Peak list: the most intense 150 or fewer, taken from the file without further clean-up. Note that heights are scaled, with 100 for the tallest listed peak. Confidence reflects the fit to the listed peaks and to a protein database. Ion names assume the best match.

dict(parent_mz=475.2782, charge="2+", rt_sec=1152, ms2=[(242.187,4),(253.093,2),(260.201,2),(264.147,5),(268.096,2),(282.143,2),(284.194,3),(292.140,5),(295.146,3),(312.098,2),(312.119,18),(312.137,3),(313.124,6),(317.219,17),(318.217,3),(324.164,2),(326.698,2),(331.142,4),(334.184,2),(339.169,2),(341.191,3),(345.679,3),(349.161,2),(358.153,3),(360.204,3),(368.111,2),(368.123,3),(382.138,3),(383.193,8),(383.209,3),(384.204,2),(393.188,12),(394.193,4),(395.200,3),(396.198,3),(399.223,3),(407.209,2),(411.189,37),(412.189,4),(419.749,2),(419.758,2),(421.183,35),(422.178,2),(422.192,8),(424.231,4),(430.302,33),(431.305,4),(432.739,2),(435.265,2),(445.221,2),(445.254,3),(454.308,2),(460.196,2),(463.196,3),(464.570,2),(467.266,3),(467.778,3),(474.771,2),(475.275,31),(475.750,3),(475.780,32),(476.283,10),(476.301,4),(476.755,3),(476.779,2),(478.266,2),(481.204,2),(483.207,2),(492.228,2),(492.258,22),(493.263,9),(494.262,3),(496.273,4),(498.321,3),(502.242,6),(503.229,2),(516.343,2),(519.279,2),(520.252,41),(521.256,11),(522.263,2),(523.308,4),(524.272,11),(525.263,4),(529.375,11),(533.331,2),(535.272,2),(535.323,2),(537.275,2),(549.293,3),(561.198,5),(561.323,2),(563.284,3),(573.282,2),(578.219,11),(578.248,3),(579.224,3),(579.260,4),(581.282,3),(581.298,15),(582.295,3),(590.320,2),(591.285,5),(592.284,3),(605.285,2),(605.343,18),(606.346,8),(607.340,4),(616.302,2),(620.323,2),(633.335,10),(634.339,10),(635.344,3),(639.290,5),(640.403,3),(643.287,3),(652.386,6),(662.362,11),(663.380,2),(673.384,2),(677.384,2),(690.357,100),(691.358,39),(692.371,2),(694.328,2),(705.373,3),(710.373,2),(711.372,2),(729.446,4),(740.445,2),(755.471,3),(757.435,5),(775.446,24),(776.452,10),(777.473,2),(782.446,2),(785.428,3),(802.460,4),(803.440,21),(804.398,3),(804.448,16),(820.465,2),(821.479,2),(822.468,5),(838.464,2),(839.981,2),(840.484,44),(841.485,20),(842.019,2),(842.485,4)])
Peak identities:
317.22 → y3
430.30 → y4
529.38 → y5
729.45 → y7
292.14 → b3
421.18 → b4
520.25 → b5
633.34 → b6
690.36 → b7
345.68 → b7^2+
803.44 → b8
242.19 → y2-H2O
640.40 → y6-H2O
502.24 → b5-H2O
785.43 → b8-H2O
264.15 → a3
393.19 → a4
492.26 → a5
605.34 → a6
662.36 → a7
775.45 → a8
475.28 → parent^2+
383.19 → int. T[-18.0106]AEV
399.22 → int. EVLG
394.19 → a4 13C
431.31 → y4 13C
475.78 → parent^2+ 13C
476.28 → parent^2+ 13C2
493.26 → a5 13C
494.26 → a5 13C2
521.26 → b5 13C
522.26 → b5 13C2
606.35 → a6 13C
691.36 → b7 13C
776.45 → a8 13C
804.45 → b8 13C
First choice: HT[-18.0106]AEVLGLK
Confidence: more likely than not
Not ruled out: HTAE[-18.0106]VLGLK (less likely)
Localization is not certain.
Precursor neutral mass: 948.542 Da

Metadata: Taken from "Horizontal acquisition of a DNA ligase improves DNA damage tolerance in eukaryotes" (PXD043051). Derived from Adineta vaga. Sample details: material: whole animal soluble protein extract. Peptides were produced with trypsin as the protease. MS/MS acquired on timsTOF Pro.